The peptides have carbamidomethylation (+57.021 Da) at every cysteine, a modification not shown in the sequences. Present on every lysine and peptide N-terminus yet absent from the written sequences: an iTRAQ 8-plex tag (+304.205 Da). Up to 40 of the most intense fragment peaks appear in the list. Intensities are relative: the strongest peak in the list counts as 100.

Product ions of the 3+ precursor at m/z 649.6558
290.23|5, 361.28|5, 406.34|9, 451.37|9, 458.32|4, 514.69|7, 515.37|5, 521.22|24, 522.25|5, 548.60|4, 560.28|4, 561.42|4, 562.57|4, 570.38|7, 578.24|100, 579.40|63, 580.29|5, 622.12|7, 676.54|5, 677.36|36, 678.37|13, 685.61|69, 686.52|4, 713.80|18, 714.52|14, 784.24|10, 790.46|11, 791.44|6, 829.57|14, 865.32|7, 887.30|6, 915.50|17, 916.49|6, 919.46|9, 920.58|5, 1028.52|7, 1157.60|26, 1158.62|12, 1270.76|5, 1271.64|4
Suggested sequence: TSYGW(+15.99)IEIVGCADR
Probability correct: 0.80
Other candidates: none
Assigned peaks:
290.23 y(2)
361.28 y(3)
521.22 y(4)
578.24 y(5)
677.36 y(6)
790.46 y(7)
919.46 y(8)
406.34 b(1)
915.50 b(5)
1028.52 b(6)
1157.60 b(7)
1270.76 b(8)
685.61 b(9)^2
713.80 b(10)^2
829.57 b(12)^2
560.28 y(5)-H2O
451.37 y(8)-H2O^2
570.38 b(7)-H2O^2
676.54 b(9)-H2O^2
522.25 y(4) isotope
678.37 y(6) isotope
791.44 y(7) isotope
916.49 b(5) isotope
920.58 y(8) isotope
1158.62 b(7) isotope
1271.64 b(8) isotope

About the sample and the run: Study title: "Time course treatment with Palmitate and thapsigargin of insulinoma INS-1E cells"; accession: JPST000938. Sample: Rattus rattus. Experimental condition: material: INS-1E insulinoma cells; strain: INS-1E. Proteolysis was carried out with trypsin. Precursors were fragmented using CID; instrument: LTQ Orbitrap Velos. Fragment tolerance: 0.5 m/z.